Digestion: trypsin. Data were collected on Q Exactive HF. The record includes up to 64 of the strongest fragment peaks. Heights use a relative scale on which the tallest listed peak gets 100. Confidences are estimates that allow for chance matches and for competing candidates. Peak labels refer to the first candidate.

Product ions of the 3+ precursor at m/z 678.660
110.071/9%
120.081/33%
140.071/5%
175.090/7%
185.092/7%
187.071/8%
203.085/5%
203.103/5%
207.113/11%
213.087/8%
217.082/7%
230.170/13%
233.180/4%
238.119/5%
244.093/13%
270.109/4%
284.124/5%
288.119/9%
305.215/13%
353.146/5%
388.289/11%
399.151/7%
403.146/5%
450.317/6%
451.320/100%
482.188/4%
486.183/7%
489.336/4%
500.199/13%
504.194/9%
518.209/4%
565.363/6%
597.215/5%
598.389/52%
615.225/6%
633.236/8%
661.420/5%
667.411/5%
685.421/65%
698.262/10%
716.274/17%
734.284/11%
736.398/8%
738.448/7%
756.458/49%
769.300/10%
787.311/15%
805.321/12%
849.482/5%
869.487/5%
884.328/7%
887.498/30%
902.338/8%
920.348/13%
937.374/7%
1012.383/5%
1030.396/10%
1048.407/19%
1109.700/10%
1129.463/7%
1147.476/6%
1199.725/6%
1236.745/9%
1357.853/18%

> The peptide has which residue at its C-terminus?
K, that is, lysine.

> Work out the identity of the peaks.
mz,ion
451.320,y1 +K(tmtpro)
598.389,y2 +F
685.421,y3 +S
756.458,y4 +A
887.498,y5 +M
518.209,b5
633.236,b6 +D
734.284,b7 +T
805.321,b8 +A
920.348,b9 +D
1048.407,b10 +Q
1147.476,b11 +V
667.411,y3-H2O
738.448,y4-H2O
869.487,y5-H2O
213.087,b2-H2O
284.124,b3-H2O
399.151,b4-H2O
500.199,b5-H2O
615.225,b6-H2O
716.274,b7-H2O
787.311,b8-H2O
902.338,b9-H2O
1030.396,b10-H2O
1129.463,b11-H2O
203.103,a2
175.090,int. MA-CO
187.071,int. AD
203.085,int. MA
217.082,int. DT
244.093,int. DQ
270.109,int. TAD-H2O
288.119,int. TAD
403.146,int. ADTD
120.081,immonium F
305.215,tag ion

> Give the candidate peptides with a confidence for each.
ETADTDTADQVMASFK(tmtpro)
Confidence: firm
Other contenders: none

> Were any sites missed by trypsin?
No.

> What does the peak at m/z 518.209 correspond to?
At m/z 518.209: b5, corresponding to the first 5 residues (ETADT), charge 1+.

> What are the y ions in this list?
y1, y2, y3, y4 and y5.

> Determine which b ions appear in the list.
b5, b6, b7, b8, b9, b10 and b11.